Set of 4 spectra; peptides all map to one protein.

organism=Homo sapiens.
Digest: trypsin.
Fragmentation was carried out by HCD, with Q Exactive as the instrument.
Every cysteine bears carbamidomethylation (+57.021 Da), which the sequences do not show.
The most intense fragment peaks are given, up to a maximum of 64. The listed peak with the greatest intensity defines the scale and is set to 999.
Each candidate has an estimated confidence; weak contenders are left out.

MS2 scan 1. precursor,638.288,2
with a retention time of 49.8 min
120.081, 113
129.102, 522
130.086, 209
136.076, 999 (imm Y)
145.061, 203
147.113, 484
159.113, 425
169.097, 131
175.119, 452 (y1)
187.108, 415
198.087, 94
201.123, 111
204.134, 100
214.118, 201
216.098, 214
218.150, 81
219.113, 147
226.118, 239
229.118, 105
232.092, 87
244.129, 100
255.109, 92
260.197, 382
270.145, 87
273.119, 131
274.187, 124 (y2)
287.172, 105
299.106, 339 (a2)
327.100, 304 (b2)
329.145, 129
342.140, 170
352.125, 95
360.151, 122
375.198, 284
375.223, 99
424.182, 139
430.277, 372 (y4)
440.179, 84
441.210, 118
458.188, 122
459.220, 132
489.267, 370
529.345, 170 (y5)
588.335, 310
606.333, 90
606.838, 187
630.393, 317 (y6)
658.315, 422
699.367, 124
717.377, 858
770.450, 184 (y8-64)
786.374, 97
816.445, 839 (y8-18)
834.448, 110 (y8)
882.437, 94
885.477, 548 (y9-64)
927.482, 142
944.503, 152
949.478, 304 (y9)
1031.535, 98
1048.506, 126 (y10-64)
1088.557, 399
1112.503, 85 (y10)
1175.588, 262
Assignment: YM[Dioxidation]DGM[Oxidation]TVGVVR
Estimated confidence: 0.90
Alternative assignments: -

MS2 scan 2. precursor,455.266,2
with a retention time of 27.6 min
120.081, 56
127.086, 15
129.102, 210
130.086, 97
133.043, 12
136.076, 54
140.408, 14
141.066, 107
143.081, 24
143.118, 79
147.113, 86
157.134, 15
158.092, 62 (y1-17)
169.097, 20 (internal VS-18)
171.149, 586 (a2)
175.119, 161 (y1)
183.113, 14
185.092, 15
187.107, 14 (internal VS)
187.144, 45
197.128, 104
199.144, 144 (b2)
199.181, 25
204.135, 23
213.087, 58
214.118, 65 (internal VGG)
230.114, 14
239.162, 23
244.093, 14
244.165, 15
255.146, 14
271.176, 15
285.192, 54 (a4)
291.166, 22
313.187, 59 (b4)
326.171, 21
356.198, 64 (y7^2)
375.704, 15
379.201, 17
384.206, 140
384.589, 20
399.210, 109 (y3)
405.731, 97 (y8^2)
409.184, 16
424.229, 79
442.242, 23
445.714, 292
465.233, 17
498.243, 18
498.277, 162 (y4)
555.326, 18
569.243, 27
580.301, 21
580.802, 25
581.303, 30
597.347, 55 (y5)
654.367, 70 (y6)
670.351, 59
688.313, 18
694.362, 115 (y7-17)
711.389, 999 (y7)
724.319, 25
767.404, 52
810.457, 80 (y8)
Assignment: VVGGVVSHR
Estimated confidence: 0.99
Alternative assignments: -

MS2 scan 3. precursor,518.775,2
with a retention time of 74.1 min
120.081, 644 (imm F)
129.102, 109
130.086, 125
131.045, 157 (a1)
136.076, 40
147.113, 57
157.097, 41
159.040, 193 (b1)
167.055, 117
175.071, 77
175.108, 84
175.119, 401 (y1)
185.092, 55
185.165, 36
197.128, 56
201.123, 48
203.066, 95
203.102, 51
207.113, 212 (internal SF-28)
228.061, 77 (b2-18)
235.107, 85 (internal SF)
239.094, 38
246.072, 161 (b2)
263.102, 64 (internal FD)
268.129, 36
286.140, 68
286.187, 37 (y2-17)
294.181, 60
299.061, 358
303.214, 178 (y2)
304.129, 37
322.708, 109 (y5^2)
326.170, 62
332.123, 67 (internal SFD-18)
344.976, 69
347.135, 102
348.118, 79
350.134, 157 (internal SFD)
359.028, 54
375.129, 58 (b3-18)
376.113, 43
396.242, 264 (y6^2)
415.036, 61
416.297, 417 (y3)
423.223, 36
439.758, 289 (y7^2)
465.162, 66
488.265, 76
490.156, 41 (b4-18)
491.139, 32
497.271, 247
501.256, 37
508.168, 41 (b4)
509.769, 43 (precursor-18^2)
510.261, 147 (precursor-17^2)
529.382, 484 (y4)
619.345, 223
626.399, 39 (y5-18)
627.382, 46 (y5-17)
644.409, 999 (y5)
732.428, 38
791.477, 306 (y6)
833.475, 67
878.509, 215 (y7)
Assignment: [Carbamyl]-DSFDIIKR
Estimated confidence: 0.85
Alternative assignments: anything else [0.15]

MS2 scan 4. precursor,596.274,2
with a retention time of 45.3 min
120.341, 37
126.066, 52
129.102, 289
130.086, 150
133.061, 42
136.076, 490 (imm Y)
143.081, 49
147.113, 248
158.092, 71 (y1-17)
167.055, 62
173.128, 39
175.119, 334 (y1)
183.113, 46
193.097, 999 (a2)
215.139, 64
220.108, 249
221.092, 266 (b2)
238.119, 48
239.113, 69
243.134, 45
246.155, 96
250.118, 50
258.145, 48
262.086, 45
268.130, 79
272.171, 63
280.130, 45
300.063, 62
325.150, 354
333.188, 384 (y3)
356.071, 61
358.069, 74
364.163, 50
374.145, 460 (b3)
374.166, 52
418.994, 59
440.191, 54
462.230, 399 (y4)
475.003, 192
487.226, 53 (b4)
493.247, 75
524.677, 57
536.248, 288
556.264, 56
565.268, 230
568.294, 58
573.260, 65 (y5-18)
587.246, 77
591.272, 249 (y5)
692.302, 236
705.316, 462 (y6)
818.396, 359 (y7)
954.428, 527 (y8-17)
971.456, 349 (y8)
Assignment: GYH[Oxidation]LNEEGTR
Estimated confidence: 0.90
Alternative assignments: -

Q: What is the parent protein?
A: Fibulin-1 (FBLN1, P23142).

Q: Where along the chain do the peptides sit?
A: GYHLNEEGTR (344-353), DSFDIIKR (643-650), YMDGMTVGVVR (651-661), VVGGVVSHR (681-689).

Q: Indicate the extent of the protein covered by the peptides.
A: 38 of 703 residues, which is 5%.